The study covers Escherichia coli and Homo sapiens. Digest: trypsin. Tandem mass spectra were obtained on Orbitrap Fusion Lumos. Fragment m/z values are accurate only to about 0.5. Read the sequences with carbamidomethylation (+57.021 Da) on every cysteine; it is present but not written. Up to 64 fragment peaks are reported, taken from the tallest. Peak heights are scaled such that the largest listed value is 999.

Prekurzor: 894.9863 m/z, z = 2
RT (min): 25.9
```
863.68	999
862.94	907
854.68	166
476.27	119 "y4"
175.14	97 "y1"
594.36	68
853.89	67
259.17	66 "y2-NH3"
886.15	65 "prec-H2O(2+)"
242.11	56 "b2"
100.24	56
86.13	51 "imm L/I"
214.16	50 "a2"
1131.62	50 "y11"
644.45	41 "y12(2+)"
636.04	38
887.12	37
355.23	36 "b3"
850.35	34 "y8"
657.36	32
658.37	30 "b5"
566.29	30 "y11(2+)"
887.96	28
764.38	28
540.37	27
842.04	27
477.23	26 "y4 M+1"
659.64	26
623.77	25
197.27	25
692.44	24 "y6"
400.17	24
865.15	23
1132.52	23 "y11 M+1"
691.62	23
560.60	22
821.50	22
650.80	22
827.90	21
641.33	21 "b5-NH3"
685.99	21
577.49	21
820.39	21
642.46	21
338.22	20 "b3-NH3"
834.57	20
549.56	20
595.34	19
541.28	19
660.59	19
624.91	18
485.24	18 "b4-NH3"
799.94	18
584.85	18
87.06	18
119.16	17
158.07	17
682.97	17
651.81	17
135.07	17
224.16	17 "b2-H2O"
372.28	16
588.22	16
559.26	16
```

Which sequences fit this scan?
{"QLLM(+15.99)RPAISASESITR": 0.99}

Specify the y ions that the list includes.
y1, y4, y6, y8, y11 and y12.

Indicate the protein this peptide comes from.
Histidinol dehydrogenase (hisD, Q8X8T3, Escherichia coli), residues 19 to 34.

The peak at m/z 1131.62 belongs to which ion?
m/z: 1131.62 | Ion: y11 | Description: the last 11 residues (PAISASESITR), charge 1+